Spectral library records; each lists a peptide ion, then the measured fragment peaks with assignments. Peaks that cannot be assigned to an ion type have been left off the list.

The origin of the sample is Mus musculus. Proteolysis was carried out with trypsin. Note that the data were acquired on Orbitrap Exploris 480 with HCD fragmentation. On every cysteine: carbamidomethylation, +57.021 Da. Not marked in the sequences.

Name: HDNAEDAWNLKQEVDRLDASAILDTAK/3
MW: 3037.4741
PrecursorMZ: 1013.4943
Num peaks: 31
110.071 100 Imm-H
129.102 28 y1-H2O
130.086 14 y1-NH3
147.113 30 y1
218.150 20 y2
253.093 67 b2
319.197 39 y3
349.125 16 b3-H2O
367.135 13 b3
434.224 22 y4
438.172 16 b4
547.309 19 y5
567.214 15 b5
637.359 12 y12++
682.240 26 b6
753.276 13 b7
889.498 12 y9
939.348 9 b8
1007.495 11 parent-H2O+++
1007.831 33 parent-NH3+++
1050.564 10 y19++
1179.124 14 y21++
1179.624 28 y21++ M+1
1190.054 12 b21++
1190.554 21 b21++ M+1
1246.603 10 b22++
1360.662 10 b24++
1393.705 14 y25++
1394.204 31 y25++ M+1
1451.217 9 y26++
1451.718 23 y26++ M+1
Assignment confidence: very high

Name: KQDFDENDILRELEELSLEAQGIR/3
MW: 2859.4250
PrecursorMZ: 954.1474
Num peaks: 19
120.081 37 b2-H2O++
175.119 41 y1
239.150 20 b2-H2O
240.133 20 b2-NH3
372.187 20 b3
544.327 26 y5
673.363 16 y6
873.475 37 y8
935.023 38 y16++
948.474 31 parent-NH3+++
986.566 19 y9
1049.564 21 y18++
1114.086 46 y19++
1171.603 36 y20++
1245.132 46 y21++
1245.635 79 y21++ M+1
1302.647 100 y22++
1358.169 51 y23-NH3++
1366.675 51 y23++
Assignment confidence: very high

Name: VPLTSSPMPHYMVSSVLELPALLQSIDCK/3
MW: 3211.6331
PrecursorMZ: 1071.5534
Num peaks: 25
110.071 14 Imm-H
141.102 11 int. PA-CO
169.097 19 int. PA
169.133 11 a2
197.128 19 b2
282.180 11 int. LPA
307.143 17 y2
312.193 10 int. PLT
422.171 10 y3
572.805 13 y10++
605.798 16 b11++
622.286 24 y5
671.319 22 b12++
720.852 16 b13++
733.315 9 y6-NH3
750.344 19 y6
798.880 31 b15-H2O++
848.411 17 b16-H2O++
863.430 20 y7
976.512 11 y8
978.481 9 b18++
1144.599 100 y10
1257.681 15 y11
1386.727 13 y12
1499.811 12 y13
Assignment confidence: very high